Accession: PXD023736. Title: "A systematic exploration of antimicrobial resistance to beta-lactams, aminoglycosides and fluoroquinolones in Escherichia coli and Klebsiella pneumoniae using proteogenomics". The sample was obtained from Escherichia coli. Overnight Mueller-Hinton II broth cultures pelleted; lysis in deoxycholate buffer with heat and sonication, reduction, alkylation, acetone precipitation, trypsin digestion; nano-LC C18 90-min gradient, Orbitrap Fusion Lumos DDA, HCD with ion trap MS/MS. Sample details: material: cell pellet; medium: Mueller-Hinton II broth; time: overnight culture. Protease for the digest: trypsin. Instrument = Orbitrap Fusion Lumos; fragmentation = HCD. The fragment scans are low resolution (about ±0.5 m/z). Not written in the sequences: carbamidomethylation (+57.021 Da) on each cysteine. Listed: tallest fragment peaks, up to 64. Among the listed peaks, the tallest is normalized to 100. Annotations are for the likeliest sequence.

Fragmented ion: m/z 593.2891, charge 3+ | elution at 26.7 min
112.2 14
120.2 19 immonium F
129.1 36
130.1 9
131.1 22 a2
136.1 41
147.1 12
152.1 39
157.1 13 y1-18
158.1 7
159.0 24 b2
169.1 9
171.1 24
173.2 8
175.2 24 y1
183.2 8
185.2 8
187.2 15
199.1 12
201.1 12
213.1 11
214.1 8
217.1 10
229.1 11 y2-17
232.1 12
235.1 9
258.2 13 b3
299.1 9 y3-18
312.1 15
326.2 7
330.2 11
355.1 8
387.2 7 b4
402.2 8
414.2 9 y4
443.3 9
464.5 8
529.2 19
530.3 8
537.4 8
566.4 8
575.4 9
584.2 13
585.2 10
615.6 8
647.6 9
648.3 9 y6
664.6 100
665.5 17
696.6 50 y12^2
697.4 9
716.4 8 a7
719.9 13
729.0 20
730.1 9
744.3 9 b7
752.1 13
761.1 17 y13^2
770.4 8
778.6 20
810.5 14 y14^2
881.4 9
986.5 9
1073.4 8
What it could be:
1) SAVEPFIRDDM[Oxidation]SPAAR	0.99
Error: -0.6 ppm | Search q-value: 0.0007 | Protein's organism: Escherichia coli | Precursor neutral mass: 1776.845 Da